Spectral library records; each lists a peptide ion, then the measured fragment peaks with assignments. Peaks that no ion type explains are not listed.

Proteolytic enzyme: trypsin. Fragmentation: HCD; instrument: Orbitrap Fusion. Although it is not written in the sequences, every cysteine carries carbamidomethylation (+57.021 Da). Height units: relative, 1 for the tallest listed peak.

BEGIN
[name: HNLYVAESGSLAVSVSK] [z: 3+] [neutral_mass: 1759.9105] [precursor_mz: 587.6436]
130.0862  0.253 y1-NH3 | 136.0753  0.243 imm. Y | 365.1939  0.310 b3 | 420.2463  0.233 y4
519.3135  0.388 y5 | 528.2561  0.635 b4 | 590.3515  1.000 y6 | 627.3219  0.756 b5
698.3613  0.961 b6 | 703.4376  0.224 y7 | 790.4677  0.261 y8 | 847.4848  0.352 y9
END
Confidence: high

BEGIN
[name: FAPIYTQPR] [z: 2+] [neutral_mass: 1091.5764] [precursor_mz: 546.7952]
120.0808  0.235 imm. F | 136.0758  0.073 imm. Y | 169.0971  0.016 internal AP | 175.1188  0.063 y1
183.1491  0.605 internal PI-CO | 191.1177  0.206 a2 | 211.1439  0.257 internal PI | 219.1125  0.075 b2
255.1452  0.020 y2-NH3 | 272.1709  0.090 y2 | 374.2073  0.038 internal PIY | 383.2015  0.017 y3-NH3
400.2304  0.058 y3 | 428.7363  0.039 y7-H2O²⁺ | 437.7423  0.646 y7²⁺ | 475.2569  0.017 internal PIYT
501.2768  0.187 y4 | 664.3404  1.000 y5 | 777.4244  0.250 y6 | 874.4767  0.349 y7
END
Confidence: high

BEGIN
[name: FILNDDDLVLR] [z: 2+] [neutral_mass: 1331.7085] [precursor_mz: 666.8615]
120.0808  0.521 imm. F | 175.1189  0.182 y1 | 228.1343  0.089 internal LN | 233.1647  1.000 a2
261.1594  0.476 b2 | 288.2036  0.097 y2 | 387.2710  0.038 y3 | 460.1325  0.040 internal NDDD
500.3553  0.118 y4 | 615.3828  0.108 y5 | 730.4077  0.160 y6 | 845.4358  0.230 y7
942.4545  0.049 y8-NH3 | 959.4765  0.532 y8 | 1055.5457  0.077 y9-NH3 | 1072.5618  0.798 y9
END
Confidence: high

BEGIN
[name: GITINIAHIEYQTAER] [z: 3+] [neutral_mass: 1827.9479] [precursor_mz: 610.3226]
136.0757  0.205 imm. Y | 143.1179  1.000 a2 | 171.1129  0.285 b2 | 175.1189  0.138 y1
187.1440  0.334 internal IT-CO | 197.1289  0.058 internal IT-H2O | 200.1392  0.161 internal IN-CO | 209.1028  0.076 internal AH
215.1388  0.121 internal IT | 228.1345  0.193 internal IN | 254.1506  0.140 b3-H2O | 272.1610  0.183 b3
322.1866  0.059 internal IAH | 329.1817  0.116 internal TIN | 367.2336  0.062 b4-H2O | 375.1986  0.052 y3
401.7324  0.054 b8-H2O²⁺ | 436.2296  0.065 internal NIAH | 476.2454  0.119 y4 | 573.7803  0.277 y9²⁺
604.3090  0.097 y5 | 665.8396  0.077 y11²⁺ | 714.3497  0.065 y12-NH3²⁺ | 722.8611  0.545 y12²⁺
767.3674  0.158 y6 | 779.4047  0.292 y13²⁺ | 829.9274  0.611 y14²⁺ | 830.4292  0.700 y14²⁺ iso1
896.4100  0.336 y7 | 1009.4918  0.250 y8 | 1062.5970  0.056 b10 | 1146.5513  0.244 y9
1217.5879  0.186 y10
END
Confidence: high

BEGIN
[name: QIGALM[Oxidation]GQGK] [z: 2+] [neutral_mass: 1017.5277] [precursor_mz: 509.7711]
129.1024  0.992 y1-H2O | 130.0862  0.229 y1-NH3 | 147.1129  0.549 y1 | 186.1234  0.177 y2-H2O
204.1344  0.400 y2 | 214.1551  0.787 a2 | 224.1396  0.177 b2-H2O | 225.1236  0.242 b2-NH3
242.1501  0.237 b2 | 282.1440  0.324 b3-NH3 | 325.1694  0.132 y6²⁺ | 352.1986  0.110 b4-H2O
353.1817  0.358 b4-NH3 | 389.2151  0.511 y4 | 465.2828  0.137 b5-H2O | 466.2635  0.122 b5-NH3
472.2523  0.165 y5-CH4SO | 500.7658  0.963 prec-H2O²⁺ | 536.2501  0.460 y5 | 585.3364  0.112 y6-CH4SO
649.3341  0.506 y6 | 713.3949  0.522 y8-CH4SO | 720.3727  0.123 y7 | 777.3907  1.000 y8
END
Confidence: high

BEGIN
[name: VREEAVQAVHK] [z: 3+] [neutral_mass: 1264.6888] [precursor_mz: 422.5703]
120.0806  0.050 b2-NH3²⁺ | 129.1023  0.884 y1-H2O | 130.0863  0.240 y1-NH3 | 147.1128  0.443 y1
239.1495  0.046 b2-NH3 | 257.6343  0.045 b4²⁺ | 266.1613  0.161 y2-H2O | 283.1579  0.078 y5-NH3²⁺
284.1716  0.313 y2 | 293.1528  0.072 b5²⁺ | 299.1706  0.057 internal AVQ | 308.1716  0.073 internal AVH
383.2398  0.074 y3 | 436.2285  0.048 internal QAVH | 454.2768  0.247 y4 | 486.2668  0.056 a4
514.2614  0.481 b4 | 557.3038  0.208 a5 | 565.3081  0.243 y5-NH3 | 582.3336  0.177 y5
585.2984  1.000 b5 | 656.3737  0.140 a6 | 684.3669  0.223 b6 | 812.4250  0.038 b7
END
Confidence: high